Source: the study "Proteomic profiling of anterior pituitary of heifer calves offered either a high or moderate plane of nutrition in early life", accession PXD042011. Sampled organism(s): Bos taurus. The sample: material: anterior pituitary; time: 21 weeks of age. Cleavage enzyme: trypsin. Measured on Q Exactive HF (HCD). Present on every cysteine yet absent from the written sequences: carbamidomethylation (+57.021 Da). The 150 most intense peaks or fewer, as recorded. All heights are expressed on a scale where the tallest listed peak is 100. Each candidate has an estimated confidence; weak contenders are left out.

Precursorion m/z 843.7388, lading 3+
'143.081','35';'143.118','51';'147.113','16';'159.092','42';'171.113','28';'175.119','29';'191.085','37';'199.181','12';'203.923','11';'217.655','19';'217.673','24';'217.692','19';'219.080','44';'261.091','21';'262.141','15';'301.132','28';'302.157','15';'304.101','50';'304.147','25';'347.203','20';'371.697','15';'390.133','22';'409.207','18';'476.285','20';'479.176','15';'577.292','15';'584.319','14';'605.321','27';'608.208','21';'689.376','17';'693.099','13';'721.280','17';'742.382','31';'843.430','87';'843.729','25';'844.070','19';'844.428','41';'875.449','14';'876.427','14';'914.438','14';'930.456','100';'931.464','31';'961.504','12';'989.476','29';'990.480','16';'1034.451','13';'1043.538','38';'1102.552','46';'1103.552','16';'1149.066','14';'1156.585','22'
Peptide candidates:
  SMMEEIMKYETLISTHESTIR | good
Error: -0.6 ppm; Cleavages seen: 9 of 20; Protein: Fibrinogen gamma-B chain (FGG, P12799); Position in protein: 112-132
Annotated peaks: 175.119 = y1 +R, 476.285 = y4 +STI, 605.321 = y5 +E, 742.382 = y6 +H, 371.697 = y6^2, 930.456 = y8 +ST, 1043.538 = y9 +I, 961.504 = y16^2, 219.080 = b2 +SM, 608.208 = b5 +MEE, 721.280 = b6 +I, 191.085 = a2, 390.133 = MEE internal, 931.464 = y8 M+1